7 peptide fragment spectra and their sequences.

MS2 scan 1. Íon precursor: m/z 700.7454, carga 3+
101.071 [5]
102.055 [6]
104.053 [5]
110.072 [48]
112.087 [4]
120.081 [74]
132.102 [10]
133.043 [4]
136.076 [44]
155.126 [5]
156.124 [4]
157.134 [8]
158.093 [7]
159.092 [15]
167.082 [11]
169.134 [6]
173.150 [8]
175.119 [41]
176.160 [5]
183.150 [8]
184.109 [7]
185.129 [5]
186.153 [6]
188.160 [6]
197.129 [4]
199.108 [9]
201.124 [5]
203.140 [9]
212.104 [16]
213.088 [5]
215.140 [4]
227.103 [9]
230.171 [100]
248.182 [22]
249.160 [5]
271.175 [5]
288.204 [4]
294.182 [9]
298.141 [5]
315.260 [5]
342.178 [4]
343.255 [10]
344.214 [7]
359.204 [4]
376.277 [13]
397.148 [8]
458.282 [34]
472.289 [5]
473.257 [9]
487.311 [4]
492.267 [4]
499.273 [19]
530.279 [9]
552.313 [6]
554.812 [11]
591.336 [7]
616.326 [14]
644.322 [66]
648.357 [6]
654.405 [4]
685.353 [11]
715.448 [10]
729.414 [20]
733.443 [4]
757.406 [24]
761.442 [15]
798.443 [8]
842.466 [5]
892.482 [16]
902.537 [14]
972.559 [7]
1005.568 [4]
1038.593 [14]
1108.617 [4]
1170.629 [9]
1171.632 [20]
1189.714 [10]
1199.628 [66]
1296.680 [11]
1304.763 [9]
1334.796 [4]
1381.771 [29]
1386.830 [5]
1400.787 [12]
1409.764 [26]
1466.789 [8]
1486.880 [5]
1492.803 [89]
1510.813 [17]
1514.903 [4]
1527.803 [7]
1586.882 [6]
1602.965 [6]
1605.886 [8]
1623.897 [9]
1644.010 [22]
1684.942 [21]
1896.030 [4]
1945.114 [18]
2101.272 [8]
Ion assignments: 175.119 [y1], 288.204 [y2], 1189.714 [y9], 499.273 [b3], 685.353 [b4], 798.443 [b5], 158.093 [y1-17], 271.175 [y2-17], 102.055 [Imm-E], 112.087 [Imm-R-17], 159.092 [Imm-W], 230.171 [tag ion]
Top hit: [TMT6plex]-GPDWILGEIK[TMT6plex]TSGLR
Confidence: 0.90
Modifications: a TMT 6/10/11-plex tag on the N-terminus and a TMT 6/10/11-plex tag on K10; Elemental formula: C90[13C]8H160N22[15N]2O26; Calculated monoisotopic mass: 2099.2145 Da; Share of listed intensity explained: 16%; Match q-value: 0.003; Order not shown by the fragments: G1-D3, G7-G13

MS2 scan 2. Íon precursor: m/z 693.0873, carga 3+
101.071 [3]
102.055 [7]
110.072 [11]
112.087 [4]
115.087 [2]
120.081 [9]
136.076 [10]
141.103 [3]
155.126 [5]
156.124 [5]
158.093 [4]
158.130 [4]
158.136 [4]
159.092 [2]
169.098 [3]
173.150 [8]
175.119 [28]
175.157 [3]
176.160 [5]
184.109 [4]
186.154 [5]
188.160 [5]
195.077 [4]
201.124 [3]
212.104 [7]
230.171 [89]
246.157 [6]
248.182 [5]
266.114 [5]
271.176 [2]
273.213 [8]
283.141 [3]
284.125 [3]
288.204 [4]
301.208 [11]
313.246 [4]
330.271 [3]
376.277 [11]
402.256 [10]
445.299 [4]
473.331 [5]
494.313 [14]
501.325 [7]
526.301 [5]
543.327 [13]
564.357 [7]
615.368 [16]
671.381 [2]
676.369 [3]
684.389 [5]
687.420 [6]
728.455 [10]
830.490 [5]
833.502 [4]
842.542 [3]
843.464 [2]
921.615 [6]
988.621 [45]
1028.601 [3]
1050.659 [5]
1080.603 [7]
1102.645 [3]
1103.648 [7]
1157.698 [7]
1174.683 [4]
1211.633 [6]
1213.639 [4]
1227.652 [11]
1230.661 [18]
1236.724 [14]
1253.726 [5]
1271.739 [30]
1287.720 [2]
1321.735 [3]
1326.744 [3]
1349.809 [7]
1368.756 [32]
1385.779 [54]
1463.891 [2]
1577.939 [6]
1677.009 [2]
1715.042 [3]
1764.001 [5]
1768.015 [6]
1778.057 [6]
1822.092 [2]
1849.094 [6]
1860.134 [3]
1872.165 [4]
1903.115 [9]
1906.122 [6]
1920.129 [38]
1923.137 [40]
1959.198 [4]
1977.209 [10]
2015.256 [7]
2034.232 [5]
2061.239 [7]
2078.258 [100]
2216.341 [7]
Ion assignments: 564.357 [y3], 921.615 [y4], 1050.659 [y5], 1236.724 [y7], 1349.809 [y8], 301.208 [b1], 402.256 [b2], 501.325 [b3], 615.368 [b4], 728.455 [b5], 102.055 [y1-18], 273.213 [a1], 473.331 [a3], 687.420 [p-17^3+], 230.171 [tag ion]
Top hit: [TMT6plex]-ATVNLLGEEK[TMT6plex]K[TMT6plex]ST
Confidence: 0.90
Modifications: a TMT 6/10/11-plex tag on the N-terminus, a TMT 6/10/11-plex tag on K10 and a TMT 6/10/11-plex tag on K11; Elemental formula: C83[13C]12H164N19[15N]3O28; Calculated monoisotopic mass: 2076.2399 Da; Share of listed intensity explained: 21%; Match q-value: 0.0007; Order not shown by the fragments: G7-E8, K11-T13

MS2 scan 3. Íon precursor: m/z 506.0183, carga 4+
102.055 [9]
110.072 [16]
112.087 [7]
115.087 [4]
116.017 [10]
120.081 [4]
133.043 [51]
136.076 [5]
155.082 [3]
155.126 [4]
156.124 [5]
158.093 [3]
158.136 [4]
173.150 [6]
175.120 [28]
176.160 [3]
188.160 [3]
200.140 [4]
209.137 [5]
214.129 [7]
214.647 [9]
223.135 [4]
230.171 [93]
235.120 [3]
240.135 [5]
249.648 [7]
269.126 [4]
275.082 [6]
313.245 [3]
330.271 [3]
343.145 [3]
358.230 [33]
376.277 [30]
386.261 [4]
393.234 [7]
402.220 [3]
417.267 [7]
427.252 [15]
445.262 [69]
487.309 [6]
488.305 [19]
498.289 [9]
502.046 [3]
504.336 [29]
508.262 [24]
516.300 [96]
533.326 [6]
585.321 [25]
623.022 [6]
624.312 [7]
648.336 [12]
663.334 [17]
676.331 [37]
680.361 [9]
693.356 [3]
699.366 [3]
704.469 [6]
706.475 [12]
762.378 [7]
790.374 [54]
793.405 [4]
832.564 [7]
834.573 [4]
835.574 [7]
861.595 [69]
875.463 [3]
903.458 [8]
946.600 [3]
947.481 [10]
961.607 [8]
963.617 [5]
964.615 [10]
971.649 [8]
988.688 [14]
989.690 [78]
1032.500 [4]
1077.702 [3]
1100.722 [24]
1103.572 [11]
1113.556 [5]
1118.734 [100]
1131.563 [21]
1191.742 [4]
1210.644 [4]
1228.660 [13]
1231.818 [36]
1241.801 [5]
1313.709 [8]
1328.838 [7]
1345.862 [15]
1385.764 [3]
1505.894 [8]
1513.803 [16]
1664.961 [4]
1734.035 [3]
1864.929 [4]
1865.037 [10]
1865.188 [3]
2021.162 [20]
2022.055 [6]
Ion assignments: 175.120 [y1], 680.361 [y5], 1228.660 [y11], 1513.803 [y13], 393.234 [b1], 508.262 [b2], 793.405 [b4], 947.481 [b6], 1131.563 [b8], 158.093 [y1-17], 663.334 [y5-17], 1210.644 [y11-18], 1113.556 [b8-18], 1103.572 [a8], 102.055 [Imm-E], 110.072 [Imm-H], 112.087 [Imm-R-17], 136.076 [Imm-Y], 230.171 [tag ion]
Top hit: [TMT6plex]-YDERPGPSPLPHRDR
Confidence: 0.90
Modifications: a TMT 6/10/11-plex tag on the N-terminus; Elemental formula: C85[13C]4H138N27[15N]O26; Calculated monoisotopic mass: 2020.0442 Da; Share of listed intensity explained: 21%; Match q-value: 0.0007; Order not shown by the fragments: E3-R4, P5-G6, P7-S8, P9-L10, P11-D14

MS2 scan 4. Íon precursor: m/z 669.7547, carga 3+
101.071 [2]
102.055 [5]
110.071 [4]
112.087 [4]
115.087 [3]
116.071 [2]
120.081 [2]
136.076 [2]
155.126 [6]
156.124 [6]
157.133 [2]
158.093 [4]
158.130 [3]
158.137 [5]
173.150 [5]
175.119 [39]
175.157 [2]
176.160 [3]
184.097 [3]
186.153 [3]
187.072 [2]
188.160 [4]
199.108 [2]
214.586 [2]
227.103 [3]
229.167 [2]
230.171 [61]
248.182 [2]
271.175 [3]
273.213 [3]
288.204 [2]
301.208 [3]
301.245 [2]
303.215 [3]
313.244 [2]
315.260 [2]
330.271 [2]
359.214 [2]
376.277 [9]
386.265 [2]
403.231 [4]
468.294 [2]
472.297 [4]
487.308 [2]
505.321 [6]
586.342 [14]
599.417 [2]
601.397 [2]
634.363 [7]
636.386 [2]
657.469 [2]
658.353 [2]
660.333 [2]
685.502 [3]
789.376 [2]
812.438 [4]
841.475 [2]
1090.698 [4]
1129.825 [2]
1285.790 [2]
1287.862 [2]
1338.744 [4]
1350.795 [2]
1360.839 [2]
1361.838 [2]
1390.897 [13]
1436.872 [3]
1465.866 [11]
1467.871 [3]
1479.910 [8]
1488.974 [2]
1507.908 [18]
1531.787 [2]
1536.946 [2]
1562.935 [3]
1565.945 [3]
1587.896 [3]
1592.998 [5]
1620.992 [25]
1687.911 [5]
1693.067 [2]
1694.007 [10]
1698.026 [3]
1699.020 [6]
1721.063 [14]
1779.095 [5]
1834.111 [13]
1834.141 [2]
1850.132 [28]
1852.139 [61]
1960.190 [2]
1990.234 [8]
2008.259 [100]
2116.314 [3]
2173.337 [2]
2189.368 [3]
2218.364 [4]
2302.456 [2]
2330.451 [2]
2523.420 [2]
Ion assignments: 175.119 [y1], 288.204 [y2], 301.208 [b1], 1360.839 [b6], 1507.908 [b7], 1620.992 [b8], 158.093 [y1-17], 271.175 [y2-17], 273.213 [a1], 1479.910 [a7], 1592.998 [a8], 101.071 [Imm-Q], 112.087 [Imm-R-17], 120.081 [Imm-F], 230.171 [tag ion], 1361.838 [b6 iso1]
Top hit: [TMT6plex]-AK[TMT6plex]GK[TMT6plex]QC[Carbamidomethyl]FLVLR
Confidence: 0.90
Modifications: a TMT 6/10/11-plex tag on the N-terminus, a TMT 6/10/11-plex tag on K2, a TMT 6/10/11-plex tag on K4 and carbamidomethylation on C6; Elemental formula: C83[13C]12H162N21[15N]3O20S; Calculated monoisotopic mass: 2006.2432 Da; Share of listed intensity explained: 27%; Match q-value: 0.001; Order not shown by the fragments: K2-C6

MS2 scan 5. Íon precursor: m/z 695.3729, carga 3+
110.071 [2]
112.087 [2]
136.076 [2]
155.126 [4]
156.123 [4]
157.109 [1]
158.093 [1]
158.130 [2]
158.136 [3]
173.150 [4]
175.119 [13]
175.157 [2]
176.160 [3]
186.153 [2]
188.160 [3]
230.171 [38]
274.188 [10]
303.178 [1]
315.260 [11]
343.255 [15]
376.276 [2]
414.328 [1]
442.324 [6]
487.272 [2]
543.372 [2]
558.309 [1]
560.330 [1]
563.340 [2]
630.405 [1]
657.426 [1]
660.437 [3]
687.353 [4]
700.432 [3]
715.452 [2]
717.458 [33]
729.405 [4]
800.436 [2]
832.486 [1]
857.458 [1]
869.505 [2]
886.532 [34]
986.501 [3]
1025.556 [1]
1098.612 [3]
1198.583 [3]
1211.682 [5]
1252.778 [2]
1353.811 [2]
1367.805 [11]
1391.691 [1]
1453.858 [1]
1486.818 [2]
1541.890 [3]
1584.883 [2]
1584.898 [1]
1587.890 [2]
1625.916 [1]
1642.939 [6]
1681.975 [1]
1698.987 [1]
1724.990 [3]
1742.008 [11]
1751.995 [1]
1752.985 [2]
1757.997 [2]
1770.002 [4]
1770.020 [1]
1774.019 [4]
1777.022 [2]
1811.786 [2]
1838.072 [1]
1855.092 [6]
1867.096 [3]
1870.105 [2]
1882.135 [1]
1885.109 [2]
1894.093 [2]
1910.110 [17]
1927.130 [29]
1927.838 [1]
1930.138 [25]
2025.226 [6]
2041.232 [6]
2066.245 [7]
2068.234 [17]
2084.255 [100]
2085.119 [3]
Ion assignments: 175.119 [y1], 660.437 [y3], 886.532 [y5], 1098.612 [y7], 487.272 [b2], 558.309 [b3], 687.353 [b4], 800.436 [b5], 857.458 [b6], 986.501 [b7], 1198.583 [b9], 157.109 [y1-18], 158.093 [y1-17], 869.505 [y5-17], 112.087 [Imm-R-17], 230.171 [tag ion]
Top hit: [TMT6plex]-QEAELGEPDPEQK[TMT6plex]R
Confidence: 0.90
Modifications: a TMT 6/10/11-plex tag on the N-terminus and a TMT 6/10/11-plex tag on K13; Elemental formula: C83[13C]8H148N22[15N]2O31; Calculated monoisotopic mass: 2083.0951 Da; Share of listed intensity explained: 21%; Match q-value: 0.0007; Order not shown by the fragments: Q1-E2, P8-D9, P10-E11, Q12-K13

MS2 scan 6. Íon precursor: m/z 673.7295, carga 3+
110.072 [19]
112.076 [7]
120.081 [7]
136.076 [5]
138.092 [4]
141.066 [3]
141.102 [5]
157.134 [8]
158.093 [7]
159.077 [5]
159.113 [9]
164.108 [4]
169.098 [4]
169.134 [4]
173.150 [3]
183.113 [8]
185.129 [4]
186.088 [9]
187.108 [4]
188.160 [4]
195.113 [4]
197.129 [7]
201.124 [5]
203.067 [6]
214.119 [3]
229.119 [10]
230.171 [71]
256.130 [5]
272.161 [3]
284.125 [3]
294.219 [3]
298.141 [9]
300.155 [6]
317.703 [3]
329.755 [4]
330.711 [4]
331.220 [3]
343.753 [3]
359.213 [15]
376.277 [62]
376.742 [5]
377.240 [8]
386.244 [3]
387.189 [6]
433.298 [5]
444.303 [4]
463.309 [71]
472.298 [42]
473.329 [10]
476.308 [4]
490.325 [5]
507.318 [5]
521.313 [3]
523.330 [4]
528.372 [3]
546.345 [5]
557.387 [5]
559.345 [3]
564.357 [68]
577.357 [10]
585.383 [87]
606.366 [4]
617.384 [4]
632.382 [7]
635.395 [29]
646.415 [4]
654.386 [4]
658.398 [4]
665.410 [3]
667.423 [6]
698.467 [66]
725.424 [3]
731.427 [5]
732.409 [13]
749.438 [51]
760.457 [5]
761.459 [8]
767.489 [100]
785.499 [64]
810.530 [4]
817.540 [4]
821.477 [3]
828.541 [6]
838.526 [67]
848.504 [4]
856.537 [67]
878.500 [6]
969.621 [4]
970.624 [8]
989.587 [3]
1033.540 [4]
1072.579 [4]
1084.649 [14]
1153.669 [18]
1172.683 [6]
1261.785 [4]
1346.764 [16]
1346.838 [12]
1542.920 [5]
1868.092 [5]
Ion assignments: 376.277 [y1], 463.309 [y2], 564.357 [y3], 635.395 [y4], 749.438 [y5], 848.504 [y6], 359.213 [b1], 472.298 [b2], 585.383 [b3], 698.467 [b4], 785.499 [b5], 856.537 [b6], 969.621 [b7], 1084.649 [b8], 546.345 [y3-18], 617.384 [y4-18], 731.427 [y5-18], 732.409 [y5-17], 1033.540 [y8-17], 767.489 [b5-18], 838.526 [b6-18], 1153.669 [b9-18], 331.220 [a1], 444.303 [a2], 557.387 [a3], 828.541 [a6], 141.066 [internal SA-18], 157.134 [internal AI-28], 158.093 [internal NA-28], 159.077 [internal SA], 159.113 [internal SV-28], 169.098 [internal SV-18], 183.113 [internal LS-18], 185.129 [internal AI], 186.088 [internal NA], 187.108 [internal SV], 201.124 [internal LS], 203.067 [internal DS], 214.119 [internal VN], 229.119 [internal ID], 272.161 [internal LSA], 300.155 [internal AID], 387.189 [internal SAID], 230.171 [tag ion]
Top hit: [TMT6plex]-ELLLSAIDSVNATSK[TMT6plex]
Confidence: 0.99
Modifications: a TMT 6/10/11-plex tag on the N-terminus and a TMT 6/10/11-plex tag on K15; Elemental formula: C83[13C]8H157N19[15N]2O29; Calculated monoisotopic mass: 2018.1665 Da; Share of listed intensity explained: 78%; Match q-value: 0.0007; Order not shown by the fragments: none

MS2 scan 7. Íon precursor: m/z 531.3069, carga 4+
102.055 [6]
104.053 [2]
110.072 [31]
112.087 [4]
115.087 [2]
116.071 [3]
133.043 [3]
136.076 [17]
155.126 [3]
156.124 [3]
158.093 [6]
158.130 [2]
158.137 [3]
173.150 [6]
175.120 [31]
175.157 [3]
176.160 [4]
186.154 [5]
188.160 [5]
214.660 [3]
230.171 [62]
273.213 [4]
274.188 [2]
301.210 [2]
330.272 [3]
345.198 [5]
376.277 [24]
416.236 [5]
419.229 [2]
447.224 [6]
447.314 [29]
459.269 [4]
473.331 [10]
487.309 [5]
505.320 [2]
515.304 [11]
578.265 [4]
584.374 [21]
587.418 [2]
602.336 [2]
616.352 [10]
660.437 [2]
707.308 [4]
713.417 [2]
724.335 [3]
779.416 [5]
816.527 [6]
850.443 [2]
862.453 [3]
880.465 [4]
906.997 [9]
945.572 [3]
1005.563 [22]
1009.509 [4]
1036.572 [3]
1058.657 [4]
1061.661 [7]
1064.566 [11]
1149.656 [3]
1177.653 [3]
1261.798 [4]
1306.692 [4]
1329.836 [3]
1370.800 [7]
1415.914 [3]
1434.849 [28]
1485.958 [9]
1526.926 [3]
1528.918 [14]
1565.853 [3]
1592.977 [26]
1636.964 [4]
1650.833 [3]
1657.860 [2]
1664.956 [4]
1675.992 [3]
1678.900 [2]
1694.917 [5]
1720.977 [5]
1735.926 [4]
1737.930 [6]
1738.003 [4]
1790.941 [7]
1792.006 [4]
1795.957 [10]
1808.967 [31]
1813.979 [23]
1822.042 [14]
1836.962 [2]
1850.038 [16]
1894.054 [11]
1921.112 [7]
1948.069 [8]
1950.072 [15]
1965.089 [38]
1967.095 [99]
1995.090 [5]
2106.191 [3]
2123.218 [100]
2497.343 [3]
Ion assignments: 175.120 [y1], 274.188 [y2], 459.269 [y4], 816.527 [y5], 945.572 [y6], 1058.657 [y7], 1415.914 [y8], 1675.992 [y10], 447.224 [b2], 578.265 [b3], 707.308 [b4], 1064.566 [b5], 1177.653 [b6], 1306.692 [b7], 1720.977 [b9], 158.093 [y1-17], 419.229 [a2], 1036.572 [a5], 1149.656 [a6], 102.055 [Imm-E], 104.053 [Imm-M], 112.087 [Imm-R-17], 133.043 [Imm-C(cam)], 230.171 [tag ion]
Top hit: [TMT6plex]-GC[Carbamidomethyl]MEK[TMT6plex]IEK[TMT6plex]GQVR
Confidence: 0.90
Modifications: a TMT 6/10/11-plex tag on the N-terminus, carbamidomethylation on C2, a TMT 6/10/11-plex tag on K5 and a TMT 6/10/11-plex tag on K8; Elemental formula: C82[13C]12H163N22[15N]3O25S2; Calculated monoisotopic mass: 2121.2007 Da; Share of listed intensity explained: 18%; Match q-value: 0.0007; Order not shown by the fragments: G1-C2

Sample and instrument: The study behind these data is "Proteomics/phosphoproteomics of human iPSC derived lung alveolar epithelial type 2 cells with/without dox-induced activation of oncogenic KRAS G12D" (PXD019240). Source organism: Homo sapiens. enzyme=trypsin. Acquisition instrument: Q Exactive HF-X. The peak lists were processed by MaxQuant, which moves fragments of known charge to their 1+ m/z.